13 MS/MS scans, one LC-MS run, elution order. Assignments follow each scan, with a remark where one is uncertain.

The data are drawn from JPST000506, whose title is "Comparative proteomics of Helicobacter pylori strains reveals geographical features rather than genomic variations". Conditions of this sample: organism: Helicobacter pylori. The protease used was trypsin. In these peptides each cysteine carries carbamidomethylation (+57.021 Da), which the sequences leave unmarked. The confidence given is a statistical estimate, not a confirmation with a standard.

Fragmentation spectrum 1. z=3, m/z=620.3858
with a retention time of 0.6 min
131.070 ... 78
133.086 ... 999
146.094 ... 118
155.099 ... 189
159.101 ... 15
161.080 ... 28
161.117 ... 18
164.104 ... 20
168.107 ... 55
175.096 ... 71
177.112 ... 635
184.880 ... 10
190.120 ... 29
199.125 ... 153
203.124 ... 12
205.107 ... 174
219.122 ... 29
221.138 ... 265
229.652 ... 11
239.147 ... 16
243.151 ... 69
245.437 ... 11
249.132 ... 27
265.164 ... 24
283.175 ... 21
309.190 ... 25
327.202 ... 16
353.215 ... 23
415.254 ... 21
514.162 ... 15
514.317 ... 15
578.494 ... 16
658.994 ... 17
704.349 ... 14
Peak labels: -
Hits: unassigned

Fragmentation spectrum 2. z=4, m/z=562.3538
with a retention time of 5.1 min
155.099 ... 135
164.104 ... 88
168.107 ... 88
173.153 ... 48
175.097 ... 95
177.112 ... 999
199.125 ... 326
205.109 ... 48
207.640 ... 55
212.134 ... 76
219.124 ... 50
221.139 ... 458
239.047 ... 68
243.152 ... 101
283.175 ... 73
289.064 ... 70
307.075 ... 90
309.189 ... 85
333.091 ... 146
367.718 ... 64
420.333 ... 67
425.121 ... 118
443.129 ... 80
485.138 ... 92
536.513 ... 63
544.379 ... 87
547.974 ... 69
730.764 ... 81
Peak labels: -
Hits: none found

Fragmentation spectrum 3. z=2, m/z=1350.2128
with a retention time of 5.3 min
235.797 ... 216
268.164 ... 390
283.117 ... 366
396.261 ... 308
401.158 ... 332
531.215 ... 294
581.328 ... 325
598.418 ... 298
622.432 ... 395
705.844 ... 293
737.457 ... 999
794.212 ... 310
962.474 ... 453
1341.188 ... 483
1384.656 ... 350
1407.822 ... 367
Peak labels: y5 at 581.328; b4 at 396.261; b6 +IL at 622.432; b7 +D at 737.457; b13 at 1407.822; parent-H2O++ at 1341.188; PAV internal at 268.164
Hits: {"KPAVILDLDETVLNTFDYAGYLTK": "60%"}

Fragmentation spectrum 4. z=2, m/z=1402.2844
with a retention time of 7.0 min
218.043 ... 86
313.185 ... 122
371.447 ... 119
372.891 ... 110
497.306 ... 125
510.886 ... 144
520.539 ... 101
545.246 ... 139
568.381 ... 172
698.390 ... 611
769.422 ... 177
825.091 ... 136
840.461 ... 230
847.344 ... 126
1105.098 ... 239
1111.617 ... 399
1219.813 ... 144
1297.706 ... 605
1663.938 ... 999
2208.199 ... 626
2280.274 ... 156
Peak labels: y7 at 698.390; y8 +A at 769.422; y9 +A at 840.461; y12 +GTI at 1111.617; y14 +SV at 1297.706; y18 at 1663.938; y22 at 2208.199; b4 at 313.185; PWNF internal at 545.246
Hits: {"GVGVVIAPWNFPVGISVGTIAAPLAAGNR": "90%"}
Share of listed intensity explained: 70% | Residues whose order the peaks leave open: G1-V4, V5-A7, P8-F11, P12-I15, S16-V17, G18-I20, P23-R29

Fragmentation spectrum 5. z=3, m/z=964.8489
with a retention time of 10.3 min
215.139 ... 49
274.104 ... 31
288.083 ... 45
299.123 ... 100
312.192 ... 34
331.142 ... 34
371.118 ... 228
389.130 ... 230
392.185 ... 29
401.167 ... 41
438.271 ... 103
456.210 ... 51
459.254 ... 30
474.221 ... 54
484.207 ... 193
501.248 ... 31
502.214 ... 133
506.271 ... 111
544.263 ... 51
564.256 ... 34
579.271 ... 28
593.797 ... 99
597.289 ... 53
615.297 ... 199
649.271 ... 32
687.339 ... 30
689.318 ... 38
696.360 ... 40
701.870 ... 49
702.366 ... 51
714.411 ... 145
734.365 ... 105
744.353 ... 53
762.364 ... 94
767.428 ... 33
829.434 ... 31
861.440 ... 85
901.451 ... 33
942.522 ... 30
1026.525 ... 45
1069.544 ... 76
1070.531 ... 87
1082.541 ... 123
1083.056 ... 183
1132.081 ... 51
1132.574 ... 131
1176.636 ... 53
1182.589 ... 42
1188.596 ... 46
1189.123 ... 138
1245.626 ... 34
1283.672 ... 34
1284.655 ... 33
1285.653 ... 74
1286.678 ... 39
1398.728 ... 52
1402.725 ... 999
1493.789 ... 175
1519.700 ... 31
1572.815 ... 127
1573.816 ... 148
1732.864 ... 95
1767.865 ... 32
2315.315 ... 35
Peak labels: -
Hits: unidentified

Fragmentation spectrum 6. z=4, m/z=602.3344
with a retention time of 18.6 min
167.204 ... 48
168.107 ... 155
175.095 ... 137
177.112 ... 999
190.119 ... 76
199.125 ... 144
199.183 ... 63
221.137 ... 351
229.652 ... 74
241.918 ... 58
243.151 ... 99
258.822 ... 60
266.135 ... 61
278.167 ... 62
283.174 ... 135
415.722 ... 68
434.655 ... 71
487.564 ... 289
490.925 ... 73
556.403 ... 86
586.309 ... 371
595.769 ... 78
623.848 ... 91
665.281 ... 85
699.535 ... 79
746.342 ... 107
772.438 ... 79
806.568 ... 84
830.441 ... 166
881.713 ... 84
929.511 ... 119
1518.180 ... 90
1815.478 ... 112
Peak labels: y8 at 830.441; y8++ at 415.722; y9 +V at 929.511; y12++ +AFV at 623.848
Hits: {"GLNNIYTATVLAFVVGAQEAAKR": "60%"}

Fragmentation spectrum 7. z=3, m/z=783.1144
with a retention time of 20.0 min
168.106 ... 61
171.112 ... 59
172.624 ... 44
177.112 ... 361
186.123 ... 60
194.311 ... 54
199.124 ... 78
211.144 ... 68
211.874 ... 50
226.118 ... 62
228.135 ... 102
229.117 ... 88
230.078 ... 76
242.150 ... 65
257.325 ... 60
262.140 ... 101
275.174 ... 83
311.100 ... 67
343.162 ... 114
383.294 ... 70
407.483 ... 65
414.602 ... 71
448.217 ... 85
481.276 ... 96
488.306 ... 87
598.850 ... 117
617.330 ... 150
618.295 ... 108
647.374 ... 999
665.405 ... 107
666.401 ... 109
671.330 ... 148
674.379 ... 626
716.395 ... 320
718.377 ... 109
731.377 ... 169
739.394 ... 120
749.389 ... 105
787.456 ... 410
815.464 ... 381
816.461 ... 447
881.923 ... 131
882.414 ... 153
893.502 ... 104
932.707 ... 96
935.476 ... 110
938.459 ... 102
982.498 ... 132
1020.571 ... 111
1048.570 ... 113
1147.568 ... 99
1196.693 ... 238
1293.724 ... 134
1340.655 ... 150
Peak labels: y4 at 488.306; y10 at 1196.693; y10++ at 598.850; y11 +P at 1293.724; y11++ at 647.374; b2 +DL at 229.117; b5 +QNF at 618.295; b6 +L at 731.377
Hits: {"DLQNFLIPIPPLEIQQEIVK": "75%", "DLQNFLIPIPPIEIQQEIVK": "15%"}
The sequence fits with Ile and with Leu.

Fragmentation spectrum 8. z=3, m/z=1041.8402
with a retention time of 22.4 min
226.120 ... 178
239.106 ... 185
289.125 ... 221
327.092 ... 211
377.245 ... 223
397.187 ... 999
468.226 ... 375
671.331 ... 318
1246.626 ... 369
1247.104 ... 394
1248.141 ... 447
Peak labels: y10 at 1246.626; y21++ at 1247.104; b3 +[Gln->pyro-Glu]-QVW at 397.187; b4 +A at 468.226; PQ internal at 226.120
Hits: {"[Gln->pyro-Glu]-QVWAYPQIGEMDSYLLYHEELESLVK": "60%"}

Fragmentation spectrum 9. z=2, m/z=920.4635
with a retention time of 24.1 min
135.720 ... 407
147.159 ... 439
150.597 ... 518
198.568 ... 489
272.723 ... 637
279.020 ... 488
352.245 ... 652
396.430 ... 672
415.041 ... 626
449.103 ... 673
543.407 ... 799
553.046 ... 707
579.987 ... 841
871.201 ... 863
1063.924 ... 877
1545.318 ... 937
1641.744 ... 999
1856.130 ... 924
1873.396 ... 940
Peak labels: -
Hits: unknown

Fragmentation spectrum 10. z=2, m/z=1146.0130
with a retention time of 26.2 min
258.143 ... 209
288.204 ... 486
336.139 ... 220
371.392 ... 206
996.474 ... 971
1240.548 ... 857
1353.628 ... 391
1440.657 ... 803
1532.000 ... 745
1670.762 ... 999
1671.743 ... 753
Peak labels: y2 +IR at 288.204; y8 at 996.474; y10 +ED at 1240.548; y11 +L at 1353.628; y12 +S at 1440.657; y14 +TE at 1670.762; b3 +GFM at 336.139
Hits: {"GFMADVTESLEDGEYLMDIR": "90%"}
Share of listed intensity explained: 71% | Residues whose order the peaks leave open: G1-M3, A4-V6, T7-E8, E11-D12, G13-D18, I19-R20

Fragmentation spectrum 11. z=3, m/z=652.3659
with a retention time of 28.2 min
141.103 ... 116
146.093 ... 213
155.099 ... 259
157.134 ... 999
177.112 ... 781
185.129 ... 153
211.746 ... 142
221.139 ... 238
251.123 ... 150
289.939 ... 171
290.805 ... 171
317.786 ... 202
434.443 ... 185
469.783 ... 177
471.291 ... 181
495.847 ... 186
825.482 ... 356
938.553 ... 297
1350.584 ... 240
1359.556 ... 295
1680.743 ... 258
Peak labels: y7 at 825.482; y8 +I at 938.553; y8++ at 469.783; b2 +AL at 185.129; a2 at 157.134
Hits: {"ALENFSELLIEVVLTHK": "60%"}

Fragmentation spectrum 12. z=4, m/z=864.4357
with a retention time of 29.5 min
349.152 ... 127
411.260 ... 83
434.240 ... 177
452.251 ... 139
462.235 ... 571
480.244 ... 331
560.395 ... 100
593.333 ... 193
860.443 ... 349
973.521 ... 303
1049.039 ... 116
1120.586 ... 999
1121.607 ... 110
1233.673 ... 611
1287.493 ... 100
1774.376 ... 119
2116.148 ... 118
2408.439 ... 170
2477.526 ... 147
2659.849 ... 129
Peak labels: -
Hits: no peptide assigned

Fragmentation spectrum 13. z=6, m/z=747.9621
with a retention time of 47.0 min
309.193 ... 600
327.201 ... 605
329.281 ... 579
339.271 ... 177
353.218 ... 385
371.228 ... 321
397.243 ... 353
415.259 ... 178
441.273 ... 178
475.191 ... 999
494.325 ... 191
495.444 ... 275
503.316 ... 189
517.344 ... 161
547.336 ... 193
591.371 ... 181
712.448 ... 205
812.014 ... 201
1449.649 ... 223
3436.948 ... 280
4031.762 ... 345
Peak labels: -
Hits: unknown